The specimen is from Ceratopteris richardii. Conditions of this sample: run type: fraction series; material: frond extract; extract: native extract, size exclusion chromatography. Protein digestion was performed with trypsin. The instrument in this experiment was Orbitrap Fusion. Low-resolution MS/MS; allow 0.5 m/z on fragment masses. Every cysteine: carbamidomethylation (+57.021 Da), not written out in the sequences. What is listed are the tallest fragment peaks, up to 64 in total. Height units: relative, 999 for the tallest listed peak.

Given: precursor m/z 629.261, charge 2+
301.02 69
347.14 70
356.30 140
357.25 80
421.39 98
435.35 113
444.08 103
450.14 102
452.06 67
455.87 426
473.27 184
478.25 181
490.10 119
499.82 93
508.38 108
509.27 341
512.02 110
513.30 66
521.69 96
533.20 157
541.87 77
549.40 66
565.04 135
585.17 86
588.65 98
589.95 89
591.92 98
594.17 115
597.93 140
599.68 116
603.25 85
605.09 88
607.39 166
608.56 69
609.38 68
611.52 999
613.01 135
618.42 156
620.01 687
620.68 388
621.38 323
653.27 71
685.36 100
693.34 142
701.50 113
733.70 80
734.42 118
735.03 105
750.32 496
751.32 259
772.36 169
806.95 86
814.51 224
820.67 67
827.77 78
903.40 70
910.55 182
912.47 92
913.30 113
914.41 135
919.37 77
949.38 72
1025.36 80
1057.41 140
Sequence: TDQYGGSMENR, 95%
Formula: C49H76N16O21S
Calculated mass: 1256.5092 Da
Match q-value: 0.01
Protein match: NADH:flavin oxidoreductase/NADH oxidase N-terminal domain-containing protein (KP509_11G058200, A0A8T2TSW2)
Organism: Ceratopteris richardii
Stretches of unproven order: T1-Q3, G6-S7, M8-R11
Fragment assignments: 347.14: y6++ | 490.10: b4-H2O+ | 508.38: b4+ | 549.40: y4+ | 565.04: b5+ | 620.01: p-H2O++ | 693.34: y6+ | 750.32: y7+ | 751.32: y7+ iso1 | 913.30: y8+